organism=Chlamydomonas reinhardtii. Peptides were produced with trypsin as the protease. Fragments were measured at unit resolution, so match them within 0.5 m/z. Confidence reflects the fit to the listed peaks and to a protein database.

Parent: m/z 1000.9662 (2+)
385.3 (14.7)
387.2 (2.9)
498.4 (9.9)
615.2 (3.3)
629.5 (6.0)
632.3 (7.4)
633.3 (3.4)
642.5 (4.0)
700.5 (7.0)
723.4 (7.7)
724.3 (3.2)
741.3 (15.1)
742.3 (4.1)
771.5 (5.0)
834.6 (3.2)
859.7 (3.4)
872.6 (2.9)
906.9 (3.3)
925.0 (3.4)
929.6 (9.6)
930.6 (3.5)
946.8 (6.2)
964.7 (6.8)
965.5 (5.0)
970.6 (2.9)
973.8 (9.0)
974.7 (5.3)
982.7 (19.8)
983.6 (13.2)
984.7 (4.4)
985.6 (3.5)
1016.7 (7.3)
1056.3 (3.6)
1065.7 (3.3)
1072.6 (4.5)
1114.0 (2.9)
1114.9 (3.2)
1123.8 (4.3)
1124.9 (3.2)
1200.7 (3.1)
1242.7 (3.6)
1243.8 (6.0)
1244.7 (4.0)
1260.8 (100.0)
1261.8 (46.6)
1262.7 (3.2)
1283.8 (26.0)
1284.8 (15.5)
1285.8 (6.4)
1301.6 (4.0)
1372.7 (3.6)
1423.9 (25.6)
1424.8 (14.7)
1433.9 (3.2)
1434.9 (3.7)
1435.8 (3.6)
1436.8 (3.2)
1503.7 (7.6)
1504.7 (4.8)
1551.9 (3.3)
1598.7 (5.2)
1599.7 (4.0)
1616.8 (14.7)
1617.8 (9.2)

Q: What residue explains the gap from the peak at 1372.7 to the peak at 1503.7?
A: The residue matching the gap of 131.0 is methionine (M), residue mass 131.0.

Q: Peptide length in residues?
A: It contains 18 residues.

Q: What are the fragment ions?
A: 1260.8 -> y12; 1261.8 -> y12 13C; 1423.9 -> y13; 741.3 -> b6; 1424.8 -> y13 13C; 385.3 -> y3; 1616.8 -> b15; 498.4 -> y4; 929.6 -> y9; 1617.8 -> b15 13C; 723.4 -> b6-H2O; 1503.7 -> b14; 1016.7 -> y10; 700.5 -> y6; 629.5 -> y5; 1243.8 -> y12-NH3; 1598.7 -> b15-H2O; 771.5 -> y7; 1504.7 -> b14 13C; 1072.6 -> b9; 742.3 -> b6 13C; 1244.7 -> y12-NH3 13C; 1301.6 -> b12; 1372.7 -> b13; 1242.7 -> y12-H2O; 930.6 -> y9 13C; 1551.9 -> y14; 872.6 -> y8

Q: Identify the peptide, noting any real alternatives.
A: GMC[Carbamidomethyl]TQYPFSGTAAMLPLR (0.99)

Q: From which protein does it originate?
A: Glyoxal or galactose oxidase (CHLRE_16g657250v5, A0A2K3CTA9), residues 254 to 271 (shared; other genes: 1).

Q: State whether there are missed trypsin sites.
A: None were missed.

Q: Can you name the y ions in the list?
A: y3, y4, y5, y6, y7, y8, y9, y10, y12, y13 and y14.